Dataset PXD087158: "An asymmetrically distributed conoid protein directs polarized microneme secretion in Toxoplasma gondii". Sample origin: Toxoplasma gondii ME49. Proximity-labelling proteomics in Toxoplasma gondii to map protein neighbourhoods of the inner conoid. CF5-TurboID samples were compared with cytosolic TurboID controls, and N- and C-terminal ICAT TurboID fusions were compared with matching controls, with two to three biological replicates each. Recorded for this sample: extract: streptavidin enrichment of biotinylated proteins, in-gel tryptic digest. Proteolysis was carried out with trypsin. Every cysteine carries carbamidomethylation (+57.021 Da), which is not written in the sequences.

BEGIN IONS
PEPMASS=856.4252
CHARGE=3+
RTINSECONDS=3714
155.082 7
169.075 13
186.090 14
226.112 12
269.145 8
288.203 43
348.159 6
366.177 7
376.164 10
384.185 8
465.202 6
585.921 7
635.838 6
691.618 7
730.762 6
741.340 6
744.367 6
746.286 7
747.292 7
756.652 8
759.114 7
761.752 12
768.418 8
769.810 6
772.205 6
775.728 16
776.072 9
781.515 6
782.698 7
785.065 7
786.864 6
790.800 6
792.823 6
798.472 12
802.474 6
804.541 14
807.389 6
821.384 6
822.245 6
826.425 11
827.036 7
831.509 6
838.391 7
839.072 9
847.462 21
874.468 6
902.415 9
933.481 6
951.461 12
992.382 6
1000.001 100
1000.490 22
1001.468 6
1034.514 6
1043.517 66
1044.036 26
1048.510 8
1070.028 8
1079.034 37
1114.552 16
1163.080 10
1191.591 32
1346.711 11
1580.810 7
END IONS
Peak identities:
mz,ion
155.082,int(GP)
288.203,y2+
775.728,y22+++
826.425,y15++
933.481,y8+
1000.001,y18++
1034.514,y19-H2O++
1043.517,y19++
1048.510,y9+
1070.028,y20-H2O++
1079.034,y20++
1114.552,y21++
1163.080,y22++
1191.591,y23++
1346.711,y12+
1580.810,y14+
Potential peptides:
  GQGPAASPYSASFGIKDNMTLADIR 0.99
Mods: none
Molecular formula: C111H175N31O37S
Monoisotopic mass: 2566.2486 Da
Matched intensity: 48%
Bond coverage: 12 of 24
Protein match: STEEP1 domain-containing protein (TGME49_269410, S8EY60)
Location: 46-70
Taxon: Toxoplasma gondii
Order taken from the database: G1-Q2, P8-S10, S12-F13, G14-K16, N18-D23, I24-R25